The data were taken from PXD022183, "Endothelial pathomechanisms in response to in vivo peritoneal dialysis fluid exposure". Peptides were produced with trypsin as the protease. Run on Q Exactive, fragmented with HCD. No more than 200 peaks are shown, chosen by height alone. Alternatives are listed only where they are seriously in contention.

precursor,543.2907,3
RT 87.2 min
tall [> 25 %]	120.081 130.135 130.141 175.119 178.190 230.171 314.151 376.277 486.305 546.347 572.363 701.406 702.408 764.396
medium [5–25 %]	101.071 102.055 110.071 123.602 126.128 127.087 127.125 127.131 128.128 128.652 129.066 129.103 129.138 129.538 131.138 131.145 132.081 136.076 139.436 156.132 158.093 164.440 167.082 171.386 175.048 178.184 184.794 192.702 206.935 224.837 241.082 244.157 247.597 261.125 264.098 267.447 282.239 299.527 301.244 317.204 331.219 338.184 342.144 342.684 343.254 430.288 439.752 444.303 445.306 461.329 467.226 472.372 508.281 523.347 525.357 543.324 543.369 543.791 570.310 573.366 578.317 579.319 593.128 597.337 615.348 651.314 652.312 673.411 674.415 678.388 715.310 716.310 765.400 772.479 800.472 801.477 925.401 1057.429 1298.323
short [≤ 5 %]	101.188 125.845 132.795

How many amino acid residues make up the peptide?
Residue count: 11.

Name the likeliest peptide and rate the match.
{"(+229.16)-TLQEVLTM(+15.99)EYR": 0.99}

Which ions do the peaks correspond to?
b4 = 701.406, whole tag = 230.171, b4 isotope = 702.408, y1 = 175.119, y6-CH4SO = 764.396, b3 = 572.363, tag reporter = 130.141, tag reporter = 130.135, b2 = 444.303, tag reporter = 131.145, y2 = 338.184, y5-CH4SO = 651.314, tag reporter = 127.131, b3 isotope = 573.366, tag reporter = 128.128, tag reporter = 129.138, b1 = 331.219, tag reporter = 131.138, a4 = 673.411, immonium E = 102.055, tag reporter = 126.128, y5-CH4SO isotope = 652.312, immonium Y = 136.076, y5 = 715.310, a5 = 772.479, tag reporter = 127.125, y5 isotope = 716.310, y6-CH4SO isotope = 765.400, a4 isotope = 674.415, b5 = 800.472, y3 = 467.226, y1-NH3 = 158.093, immonium Q = 101.071

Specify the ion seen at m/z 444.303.
You are looking at b2 at m/z 444.303, which corresponds to the first 2 residues (TL), charge 1+.

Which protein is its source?
3-hydroxyisobutyryl-CoA hydrolase, mitochondrial (HIBCH, Q6NVY1), residues 321 to 331.

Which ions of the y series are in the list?
y1, y2, y3 and y5.